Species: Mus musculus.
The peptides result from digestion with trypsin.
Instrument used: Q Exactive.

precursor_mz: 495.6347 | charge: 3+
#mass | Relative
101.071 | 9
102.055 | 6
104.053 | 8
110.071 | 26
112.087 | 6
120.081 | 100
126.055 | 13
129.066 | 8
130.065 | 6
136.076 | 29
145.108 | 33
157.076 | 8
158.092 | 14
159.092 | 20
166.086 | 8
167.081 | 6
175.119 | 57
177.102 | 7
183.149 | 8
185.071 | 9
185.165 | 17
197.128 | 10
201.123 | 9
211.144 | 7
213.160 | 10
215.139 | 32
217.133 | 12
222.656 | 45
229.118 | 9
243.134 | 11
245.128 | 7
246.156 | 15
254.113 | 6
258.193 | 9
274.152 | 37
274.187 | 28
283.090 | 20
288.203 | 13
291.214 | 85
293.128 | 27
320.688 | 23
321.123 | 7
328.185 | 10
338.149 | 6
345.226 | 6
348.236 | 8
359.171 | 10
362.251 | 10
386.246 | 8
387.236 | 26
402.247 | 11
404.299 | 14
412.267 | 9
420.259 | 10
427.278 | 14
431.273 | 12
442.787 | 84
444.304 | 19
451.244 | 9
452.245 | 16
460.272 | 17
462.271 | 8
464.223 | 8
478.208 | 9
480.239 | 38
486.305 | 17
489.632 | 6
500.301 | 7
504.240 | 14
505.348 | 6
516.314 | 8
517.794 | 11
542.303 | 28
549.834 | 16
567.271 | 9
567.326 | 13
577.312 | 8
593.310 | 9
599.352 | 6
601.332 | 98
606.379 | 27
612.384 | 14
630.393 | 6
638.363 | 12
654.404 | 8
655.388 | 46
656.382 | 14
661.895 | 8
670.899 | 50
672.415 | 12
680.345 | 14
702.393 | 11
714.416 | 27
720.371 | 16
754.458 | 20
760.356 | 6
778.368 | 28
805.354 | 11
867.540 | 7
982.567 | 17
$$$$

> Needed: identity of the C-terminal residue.
The residue is arginine (R).

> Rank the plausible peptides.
{"(+144.10)-EIVDLVLDRIR": "99%"}

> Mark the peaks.
102.055: imm E
112.087: imm R-NH3
145.108: tag ion
158.092: y1-NH3
175.119: y1
222.656: y3++
246.156: a1
274.152: b1
288.203: y2
328.185: int. IVD
386.246: y6++
387.236: b2
427.278: y3-NH3
442.787: y7++
444.304: y3
486.305: b3
489.632: p-H2O+++
500.301: y8++
542.303: y4-NH3
549.834: y9++
599.352: b9++
601.332: b4
606.379: y10++
654.404: y5-H2O
655.388: y5-NH3
672.415: y5
714.416: b5
754.458: y6-NH3
867.540: y7-NH3
982.567: y8-NH3

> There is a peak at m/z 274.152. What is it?
It is b1 at m/z 274.152: the first residue (E), charge 1+.

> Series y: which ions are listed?
y1, y2, y3, y5, y6, y7, y8, y9 and y10.

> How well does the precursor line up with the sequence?
The expected m/z is 495.6354, making the error -1.4 ppm.

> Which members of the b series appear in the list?
b1, b2, b3, b4, b5 and b9.